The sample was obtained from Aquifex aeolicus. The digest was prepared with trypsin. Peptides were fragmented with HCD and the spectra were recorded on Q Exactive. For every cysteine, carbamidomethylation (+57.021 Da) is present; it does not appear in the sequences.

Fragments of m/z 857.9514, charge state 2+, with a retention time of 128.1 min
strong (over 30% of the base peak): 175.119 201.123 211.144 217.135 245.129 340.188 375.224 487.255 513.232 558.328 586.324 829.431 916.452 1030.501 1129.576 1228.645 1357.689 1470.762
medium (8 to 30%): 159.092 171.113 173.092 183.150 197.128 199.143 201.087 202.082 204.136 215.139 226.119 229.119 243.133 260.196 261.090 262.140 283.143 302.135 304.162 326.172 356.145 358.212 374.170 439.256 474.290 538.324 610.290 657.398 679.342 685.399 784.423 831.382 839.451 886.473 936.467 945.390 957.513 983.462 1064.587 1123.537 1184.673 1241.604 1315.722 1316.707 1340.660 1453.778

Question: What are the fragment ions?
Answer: 183.150 -> int(PL-CO), 199.143 -> int(VV), 201.123 -> int(EV-CO), 202.082 -> int(NS), 211.144 -> int(PL), 215.139 -> int(LE-CO), 217.135 -> a2, 229.119 -> int(EV), 243.133 -> int(LE), 245.129 -> b2, 262.140 -> y2, 340.188 -> int(PLE), 356.145 -> int(PEE), 358.212 -> b3, 375.224 -> y3, 439.256 -> int(PLEV), 474.290 -> y4, 487.255 -> b4, 538.324 -> int(PLEVV), 558.328 -> a5, 586.324 -> b5, 657.398 -> a6, 679.342 -> y12++, 685.399 -> b6, 784.423 -> y14++, 829.431 -> y7, 886.473 -> b8, 916.452 -> y8, 1030.501 -> y9, 1129.576 -> y10, 1228.645 -> y11, 1241.604 -> b11, 1340.660 -> b12, 1357.689 -> y12, 1453.778 -> b13, 1470.762 -> y13

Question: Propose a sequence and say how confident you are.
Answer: FPLEVVNSPEEVIDK
Chance of being right: 0.99

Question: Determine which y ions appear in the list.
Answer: y2, y3, y4, y7, y8, y9, y10, y11, y12, y13 and y14.